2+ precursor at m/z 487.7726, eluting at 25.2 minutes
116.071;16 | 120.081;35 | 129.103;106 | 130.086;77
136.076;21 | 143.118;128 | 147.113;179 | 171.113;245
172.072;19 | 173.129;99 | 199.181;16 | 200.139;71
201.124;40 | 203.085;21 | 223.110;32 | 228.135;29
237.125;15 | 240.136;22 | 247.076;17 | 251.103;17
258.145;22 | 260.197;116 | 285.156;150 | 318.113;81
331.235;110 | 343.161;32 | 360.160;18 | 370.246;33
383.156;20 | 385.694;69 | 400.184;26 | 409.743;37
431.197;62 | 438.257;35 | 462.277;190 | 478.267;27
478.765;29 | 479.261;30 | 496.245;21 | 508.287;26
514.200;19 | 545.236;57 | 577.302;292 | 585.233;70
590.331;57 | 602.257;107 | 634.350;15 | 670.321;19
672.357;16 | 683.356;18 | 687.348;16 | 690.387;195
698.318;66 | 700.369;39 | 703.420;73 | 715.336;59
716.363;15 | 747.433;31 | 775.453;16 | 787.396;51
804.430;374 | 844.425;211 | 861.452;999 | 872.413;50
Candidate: LGNLDMAIK
Confidence in the match: 99%
Competing matches: -
Molecular formula: C42H75N11O13S; Theoretical neutral mass: 973.5267 Da; Precursor mass error: +4.1 ppm; Explained intensity: 76%; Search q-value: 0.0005; From protein: Protein translocase subunit SecY (secY, Q6LXD0); Taxon: Methanococcus maripaludis; Stretches of unproven order: none
Peak labels:
116.071;16 "n/a" | 120.081;35 "n/a" | 129.103;106 "y_1-H2O" | 130.086;77 "y_1-NH3"
136.076;21 "n/a" | 143.118;128 "a_2" | 147.113;179 "y_1" | 171.113;245 "b_2"
172.072;19 "internal GN" | 173.129;99 "n/a" | 199.181;16 "n/a" | 200.139;71 "internal NL-CO"
201.124;40 "n/a" | 203.085;21 "internal MA" | 223.110;32 "n/a" | 228.135;29 "internal NL"
237.125;15 "n/a" | 240.136;22 "n/a" | 247.076;17 "internal DM" | 251.103;17 "n/a"
258.145;22 "n/a" | 260.197;116 "y_2" | 285.156;150 "b_3" | 318.113;81 "internal DMA"
331.235;110 "y_3" | 343.161;32 "internal NLD" | 360.160;18 "internal LDM" | 370.246;33 "n/a"
383.156;20 "n/a" | 385.694;69 "n/a" | 400.184;26 "internal GNLD" | 409.743;37 "n/a"
431.197;62 "internal LDMA" | 438.257;35 "n/a" | 462.277;190 "y_4" | 478.267;27 "n/a"
478.765;29 "p-H2O(2+)" | 479.261;30 "p-NH3(2+)" | 496.245;21 "b_5-NH3" | 508.287;26 "n/a"
514.200;19 "n/a" | 545.236;57 "n/a" | 577.302;292 "y_5" | 585.233;70 "n/a"
590.331;57 "n/a" | 602.257;107 "n/a" | 634.350;15 "n/a" | 670.321;19 "n/a"
672.357;16 "n/a" | 683.356;18 "n/a" | 687.348;16 "n/a" | 690.387;195 "y_6"
698.318;66 "b_7-NH3" | 700.369;39 "n/a" | 703.420;73 "n/a" | 715.336;59 "n/a"
716.363;15 "n/a" | 747.433;31 "n/a" | 775.453;16 "n/a" | 787.396;51 "y_7-NH3"
804.430;374 "y_7" | 844.425;211 "y_8-NH3" | 861.452;999 "y_8" | 872.413;50 "n/a"

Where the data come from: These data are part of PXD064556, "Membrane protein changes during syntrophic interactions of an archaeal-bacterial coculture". The study's record names Nitratidesulfovibrio vulgaris str. Hildenborough and Methanococcus maripaludis S2. The sample: treatment: monoculture; material: whole cells; medium: CCMA medium, anaerobic, 37 °C; time: stationary phase. Proteins were digested with trypsin. The instrument in this experiment was Orbitrap Exploris 480; ions were fragmented by HCD.